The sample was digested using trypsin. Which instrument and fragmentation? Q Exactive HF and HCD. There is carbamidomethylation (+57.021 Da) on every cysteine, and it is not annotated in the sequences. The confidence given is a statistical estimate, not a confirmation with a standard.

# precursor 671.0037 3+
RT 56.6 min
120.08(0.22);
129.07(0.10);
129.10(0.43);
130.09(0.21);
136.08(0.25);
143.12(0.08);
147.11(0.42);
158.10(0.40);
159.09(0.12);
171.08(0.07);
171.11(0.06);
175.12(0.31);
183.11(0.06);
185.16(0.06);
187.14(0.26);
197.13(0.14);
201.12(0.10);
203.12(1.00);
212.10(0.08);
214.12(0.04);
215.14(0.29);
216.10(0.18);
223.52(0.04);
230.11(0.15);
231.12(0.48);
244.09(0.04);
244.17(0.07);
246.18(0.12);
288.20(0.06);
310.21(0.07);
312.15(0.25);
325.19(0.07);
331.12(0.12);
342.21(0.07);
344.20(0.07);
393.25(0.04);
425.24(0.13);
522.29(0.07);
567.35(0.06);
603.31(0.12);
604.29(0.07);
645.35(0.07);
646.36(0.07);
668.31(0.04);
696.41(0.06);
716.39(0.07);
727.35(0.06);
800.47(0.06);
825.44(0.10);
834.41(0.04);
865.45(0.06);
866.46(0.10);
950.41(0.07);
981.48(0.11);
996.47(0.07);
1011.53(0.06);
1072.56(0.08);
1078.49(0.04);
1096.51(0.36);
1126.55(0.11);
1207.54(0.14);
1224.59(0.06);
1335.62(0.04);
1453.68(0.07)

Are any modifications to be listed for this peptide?
Yes, record deamidation on N9.

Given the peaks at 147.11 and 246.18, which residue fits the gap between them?
The gap equals 99.07 and corresponds to valine (V), which has a residue mass of 99.07.

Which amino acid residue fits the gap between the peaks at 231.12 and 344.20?
Peak-to-peak difference 113.08; matches leucine or isoleucine (L/I), residue mass 113.08.

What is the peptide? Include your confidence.
MVLTLTQQN[Deamidated]DESKEFVK
Confidence in the match: 99%
Other contenders: none

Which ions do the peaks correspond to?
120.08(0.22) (Imm-F);
129.07(0.10) (?);
129.10(0.43) (y1-H2O);
130.09(0.21) (y1-NH3);
136.08(0.25) (?);
143.12(0.08) (?);
147.11(0.42) (y1);
158.10(0.40) (?);
159.09(0.12) (?);
171.08(0.07) (?);
171.11(0.06) (?);
175.12(0.31) (?);
183.11(0.06) (?);
185.16(0.06) (?);
187.14(0.26) (internal LT-CO);
197.13(0.14) (y3^2);
201.12(0.10) (?);
203.12(1.00) (a2);
212.10(0.08) (internal TQ-H2O);
214.12(0.04) (?);
215.14(0.29) (internal LT);
216.10(0.18) (internal QN[Deamidated]-CO);
223.52(0.04) (?);
230.11(0.15) (internal TQ);
231.12(0.48) (b2);
244.09(0.04) (internal QN[Deamidated]);
244.17(0.07) (?);
246.18(0.12) (y2);
288.20(0.06) (?);
310.21(0.07) (?);
312.15(0.25) (?);
325.19(0.07) (?);
331.12(0.12) (?);
342.21(0.07) (?);
344.20(0.07) (b3);
393.25(0.04) (y3);
425.24(0.13) (?);
522.29(0.07) (y4);
567.35(0.06) (?);
603.31(0.12) (?);
604.29(0.07) (y10-NH3^2);
645.35(0.07) (?);
646.36(0.07) (?);
668.31(0.04) (y11-NH3^2);
696.41(0.06) (?);
716.39(0.07) (?);
727.35(0.06) (y12^2);
800.47(0.06) (?);
825.44(0.10) (?);
834.41(0.04) (y14^2);
865.45(0.06) (?);
866.46(0.10) (y7);
950.41(0.07) (?);
981.48(0.11) (y8);
996.47(0.07) (?);
1011.53(0.06) (?);
1072.56(0.08) (?);
1078.49(0.04) (y9-H2O);
1096.51(0.36) (y9);
1126.55(0.11) (?);
1207.54(0.14) (y10-NH3);
1224.59(0.06) (?);
1335.62(0.04) (y11-NH3);
1453.68(0.07) (y12)

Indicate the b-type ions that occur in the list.
b2 and b3.

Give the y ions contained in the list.
y1, y2, y3, y4, y7, y8, y9, y12 and y14.

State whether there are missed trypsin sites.
The peptide has 1, after K13.